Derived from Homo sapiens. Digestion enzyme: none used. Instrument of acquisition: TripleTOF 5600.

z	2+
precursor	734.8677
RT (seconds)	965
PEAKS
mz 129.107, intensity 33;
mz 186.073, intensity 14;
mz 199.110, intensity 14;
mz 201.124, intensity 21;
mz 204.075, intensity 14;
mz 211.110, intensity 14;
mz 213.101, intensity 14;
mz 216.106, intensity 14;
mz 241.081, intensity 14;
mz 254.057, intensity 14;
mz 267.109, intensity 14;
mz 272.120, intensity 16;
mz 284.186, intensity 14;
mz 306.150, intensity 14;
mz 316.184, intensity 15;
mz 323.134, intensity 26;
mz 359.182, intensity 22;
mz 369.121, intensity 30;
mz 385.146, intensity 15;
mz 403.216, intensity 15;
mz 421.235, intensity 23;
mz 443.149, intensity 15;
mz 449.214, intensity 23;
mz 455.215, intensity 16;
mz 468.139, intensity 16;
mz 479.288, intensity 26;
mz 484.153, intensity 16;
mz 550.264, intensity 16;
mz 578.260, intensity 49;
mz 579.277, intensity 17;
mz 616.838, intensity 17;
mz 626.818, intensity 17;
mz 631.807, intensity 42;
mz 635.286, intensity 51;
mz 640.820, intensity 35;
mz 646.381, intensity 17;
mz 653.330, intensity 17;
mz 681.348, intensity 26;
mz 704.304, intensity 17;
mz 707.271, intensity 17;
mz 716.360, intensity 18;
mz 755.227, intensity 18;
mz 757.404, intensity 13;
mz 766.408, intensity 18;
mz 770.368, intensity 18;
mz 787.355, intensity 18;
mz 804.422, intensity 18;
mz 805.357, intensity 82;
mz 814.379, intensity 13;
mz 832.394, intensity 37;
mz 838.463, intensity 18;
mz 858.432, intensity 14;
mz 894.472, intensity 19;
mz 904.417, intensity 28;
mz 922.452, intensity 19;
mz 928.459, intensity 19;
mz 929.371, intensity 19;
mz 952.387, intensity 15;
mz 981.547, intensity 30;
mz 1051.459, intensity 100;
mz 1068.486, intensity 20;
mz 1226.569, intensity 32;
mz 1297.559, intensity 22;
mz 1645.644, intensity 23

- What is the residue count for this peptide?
  It contains 14 residues.

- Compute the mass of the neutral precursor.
  Computed: 1467.721 Da. Method: (m/z − 1.00728) × 2.

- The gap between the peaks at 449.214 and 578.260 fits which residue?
  Here the gap is 129.046, a match for glutamate (E) with its residue mass of 129.043.

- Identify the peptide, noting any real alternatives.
  1) (pyro)-QVTHEGSTVEKTVA (confident)

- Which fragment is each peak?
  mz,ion
211.110,b(2)
449.214,b(4)
550.264,a(5)
578.260,b(5)
579.277,y(11)^2
631.807,b(12)-H2O^2
635.286,b(6)
640.820,b(12)^2
646.381,y(6)
681.348,b(13)-H2O^2
704.304,b(7)-H2O
805.357,b(8)-H2O
904.417,b(9)-H2O
922.452,b(9)
1051.459,b(10)

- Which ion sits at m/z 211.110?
  It is b(2) at m/z 211.110: the first 2 residues (QV), charge 1+.

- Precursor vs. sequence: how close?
  Expected m/z 734.8675; deviation +0.2 ppm.

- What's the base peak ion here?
  The ion at m/z 1051.459 is b(10), corresponding to the first 10 residues (QVTHEGSTVE), charge 1+.